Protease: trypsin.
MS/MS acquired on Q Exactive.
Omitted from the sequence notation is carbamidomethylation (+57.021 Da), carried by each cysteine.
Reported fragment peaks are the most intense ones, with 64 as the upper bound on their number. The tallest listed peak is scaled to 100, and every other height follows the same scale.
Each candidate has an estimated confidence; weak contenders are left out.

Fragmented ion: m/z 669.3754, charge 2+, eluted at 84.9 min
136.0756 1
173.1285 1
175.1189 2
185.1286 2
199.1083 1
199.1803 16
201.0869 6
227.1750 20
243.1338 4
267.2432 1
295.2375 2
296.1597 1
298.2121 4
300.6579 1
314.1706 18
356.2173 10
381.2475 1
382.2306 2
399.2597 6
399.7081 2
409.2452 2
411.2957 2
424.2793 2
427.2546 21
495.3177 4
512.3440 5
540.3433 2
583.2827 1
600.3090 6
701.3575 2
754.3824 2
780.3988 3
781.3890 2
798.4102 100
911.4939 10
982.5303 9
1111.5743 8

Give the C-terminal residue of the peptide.
R (arginine).

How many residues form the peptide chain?
Length: 13 residues.

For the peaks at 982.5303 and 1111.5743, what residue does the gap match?
The residue mass of glutamate (E) is 129.0426, which matches the gap of 129.0440.

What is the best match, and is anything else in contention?
LLEALPTPAAGER
Match confidence: firm
Other candidates: none found

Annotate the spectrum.
y1 (175.1189); int(AL) (185.1286); int(PT) (199.1083); a2 (199.1803); int(EA) (201.0869); b2 (227.1750); int(LE) (243.1338); int(PTP) (296.1597); y6^2 (300.6579); int(LEA) (314.1706); b3 (356.2173); a4 (399.2597); y8^2 (399.7081); b4-H2O (409.2452); b4 (427.2546); a5 (512.3440); b5 (540.3433); y6-NH3 (583.2827); y6 (600.3090); y7 (701.3575); y8-H2O (780.3988); y8-NH3 (781.3890); y8 (798.4102); y9 (911.4939); y10 (982.5303); y11 (1111.5743)

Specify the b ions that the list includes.
b2, b3, b4 and b5.